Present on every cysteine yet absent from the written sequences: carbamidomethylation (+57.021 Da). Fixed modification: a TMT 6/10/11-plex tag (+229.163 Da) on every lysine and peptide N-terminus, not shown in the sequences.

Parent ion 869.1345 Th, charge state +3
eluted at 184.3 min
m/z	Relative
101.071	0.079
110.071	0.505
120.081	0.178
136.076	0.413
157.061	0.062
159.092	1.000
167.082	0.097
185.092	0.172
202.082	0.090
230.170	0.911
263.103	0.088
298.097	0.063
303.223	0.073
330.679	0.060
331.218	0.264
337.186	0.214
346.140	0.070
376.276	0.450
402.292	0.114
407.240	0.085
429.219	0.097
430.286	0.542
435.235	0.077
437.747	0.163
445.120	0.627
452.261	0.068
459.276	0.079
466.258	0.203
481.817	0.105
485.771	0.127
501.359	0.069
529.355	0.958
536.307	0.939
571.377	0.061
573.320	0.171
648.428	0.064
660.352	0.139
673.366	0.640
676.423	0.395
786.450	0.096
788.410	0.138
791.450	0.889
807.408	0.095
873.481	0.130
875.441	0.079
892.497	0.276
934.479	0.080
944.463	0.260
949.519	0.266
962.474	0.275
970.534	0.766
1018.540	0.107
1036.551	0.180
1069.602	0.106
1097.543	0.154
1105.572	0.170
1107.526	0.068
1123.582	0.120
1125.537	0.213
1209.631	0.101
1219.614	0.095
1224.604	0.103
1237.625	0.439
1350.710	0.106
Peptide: TVVFDTGSSNLWVPSIHCK - 99%
Molecular formula: C112[13C]8H187N27[15N]2O33S; Intensity explained: 75%; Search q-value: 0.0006; From protein: Cathepsin D (CTSD, P07339); Neutral mass: 2604.382 Da; Cleavage: one end was not made by the enzyme; Order taken from the database: none
What each peak is:
Imm-W	159.092
b3	529.355
y2	536.307
intact tag	230.170
b5	791.450
y6	970.534
y3	673.366
b2	430.286
Imm-H	110.071
y1	376.276
b10	1237.625
b4	676.423
b6	892.497
b7	949.519
b1	331.218
y3^2+	337.186
b8	1036.551
Imm-F	120.081
internal-PS	185.092
b9-H2O	1105.572
y5	873.481
y6^2+	485.771
b9	1123.582
a2	402.292
b8-H2O	1018.540
y7	1069.602
b11	1350.710
a10	1209.631
internal-PS-H2O	167.082
y4	786.450
b10-H2O	1219.614
internal-SN	202.082
internal-FD	263.103
internal-PSIH	435.235
a1	303.223
a3	501.359
a4	648.428
internal-HC	298.097

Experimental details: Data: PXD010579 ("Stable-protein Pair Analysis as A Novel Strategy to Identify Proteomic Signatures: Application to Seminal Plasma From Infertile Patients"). Source organism: Homo sapiens. Experimental condition: material: seminal plasma. The sample was digested using trypsin. The instrument was LTQ Orbitrap Velos, and the fragmentation method was HCD.